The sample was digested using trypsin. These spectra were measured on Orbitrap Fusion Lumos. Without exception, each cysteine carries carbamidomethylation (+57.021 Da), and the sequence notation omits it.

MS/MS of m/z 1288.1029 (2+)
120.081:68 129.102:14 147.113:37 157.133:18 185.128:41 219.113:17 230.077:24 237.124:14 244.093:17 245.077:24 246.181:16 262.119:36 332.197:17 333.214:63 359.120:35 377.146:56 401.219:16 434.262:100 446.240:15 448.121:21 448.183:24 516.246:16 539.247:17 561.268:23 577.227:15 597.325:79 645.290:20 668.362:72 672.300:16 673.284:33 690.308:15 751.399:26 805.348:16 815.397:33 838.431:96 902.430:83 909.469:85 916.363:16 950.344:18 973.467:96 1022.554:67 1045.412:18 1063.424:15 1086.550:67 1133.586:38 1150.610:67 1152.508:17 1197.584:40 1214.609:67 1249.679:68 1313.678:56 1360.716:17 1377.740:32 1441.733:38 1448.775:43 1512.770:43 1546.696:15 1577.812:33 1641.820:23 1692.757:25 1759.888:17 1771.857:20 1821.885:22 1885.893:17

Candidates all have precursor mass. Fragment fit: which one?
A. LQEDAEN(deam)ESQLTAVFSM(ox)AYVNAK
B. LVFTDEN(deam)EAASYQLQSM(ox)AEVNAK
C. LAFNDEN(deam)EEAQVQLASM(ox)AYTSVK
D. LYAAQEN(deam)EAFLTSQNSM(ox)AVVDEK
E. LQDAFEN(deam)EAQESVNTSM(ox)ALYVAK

Option: C; peptide: LAFNDEN(deam)EEAQVQLASM(ox)AYTSVK. b and y ions matched to peaks: 2 for A, 2 for B, 22 for C, 1 for D and 1 for E.

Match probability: 90%
Interpreted peaks: 434.262: y4 | 973.467: y9 | 838.431: y8-64 | 909.469: y9-64 | 902.430: y8 | 597.325: y5 | 668.362: y6 | 1249.679: y12-64 | 120.081: imm(F) | 1022.554: y10-64 | 1150.610: y11-64 | 1086.550: y10 | 1214.609: y11 | 333.214: y3 | 377.146: internal-FND | 1313.678: y12 | 1512.770: y14 | 1448.775: y14-64 | 185.128: b2 | 1197.584: y11-17 | 1441.733: y13 | 147.113: y1 | 262.119: internal-FN | 359.120: internal-NDE | 1577.812: y15-64 | 673.284: b6-17 | 815.397: y7 | 1377.740: y13-64 | 751.399: y7-64 | 448.183: internal-AFND | 230.077: internal-ND | 245.077: internal-DE | 1641.820: y15 | 561.268: b5 | 1821.885: y17-64 | 157.133: a2 | 1045.412: b9-18 | 1885.893: y17 | 219.113: internal-AF | 332.197: b3 | 672.300: b6-18 | 916.363: b8-18 | 246.181: y2 | 1063.424: b9 | 690.308: b6 | 446.240: b4 | 129.102: y1-18